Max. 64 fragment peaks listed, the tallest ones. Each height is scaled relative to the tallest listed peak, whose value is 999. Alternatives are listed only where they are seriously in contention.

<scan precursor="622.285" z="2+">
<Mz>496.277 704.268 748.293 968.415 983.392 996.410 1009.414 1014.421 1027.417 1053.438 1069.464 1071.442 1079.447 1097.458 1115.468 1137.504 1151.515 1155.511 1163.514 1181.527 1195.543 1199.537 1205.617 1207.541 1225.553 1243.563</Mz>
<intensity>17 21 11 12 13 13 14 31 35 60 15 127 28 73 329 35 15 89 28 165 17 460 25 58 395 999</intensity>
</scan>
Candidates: {"STLVGHDTFTK with a calcium ion in place of two protons (+37.947 Da); the site is not settled": "about even, 40%"}
Precursor neutral mass: 1242.555 Da
Peak labels: 496.277 = y4+, 748.293 = b7+, 996.410 = b9+, 1097.458 = b10+, 1079.447 = b10-H2O+, 968.415 = a9+, 1069.464 = a10+, 1243.563 = parent+

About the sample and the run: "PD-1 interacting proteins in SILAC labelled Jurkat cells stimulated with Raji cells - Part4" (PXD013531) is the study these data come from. Species: Homo sapiens. Jurkat-PD-1-OST cells mixed with SILAC heavy (Lys8/Arg10) Raji cells plus SEE, lysed in n-dodecyl-β-maltoside, Strep-Tactin affinity purification, trypsin digestion; Orbitrap Fusion Lumos HCD data-dependent acquisition. Proteins were proteolysed with trypsin. The instrument was Orbitrap Fusion Lumos. Charge deconvolution was applied to those fragments whose charge was readable.